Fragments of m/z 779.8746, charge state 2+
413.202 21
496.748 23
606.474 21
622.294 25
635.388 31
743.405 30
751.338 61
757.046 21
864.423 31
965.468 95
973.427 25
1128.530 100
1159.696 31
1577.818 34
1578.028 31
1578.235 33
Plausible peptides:
* TESLYTLETTMNR (prob. 90%)
PTMs: none
Formula: C65H107N17O25S
Calculated monoisotopic mass: 1557.7345 Da
Mass error: +0.1 ppm
Intensity explained: 54%
Cleavages seen: 5 of 12
Source protein: Dynein heavy chain (SS50377_17131, V6LF91)
Measured neutral mass: 1557.735 Da
Residues the ladder does not order: T1-L4, T9-R13
What each peak is:
mz,ion
413.202,b4-H2O
622.294,y5
751.338,y6
864.423,y7
965.468,y8
1128.530,y9

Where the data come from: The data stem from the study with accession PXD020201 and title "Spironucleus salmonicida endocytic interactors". Taxon: Spironucleus salmonicida. The sample: extract: native anti-HA co-immunoprecipitation eluate. Cleavage enzyme: trypsin. Measured on Orbitrap Fusion Lumos.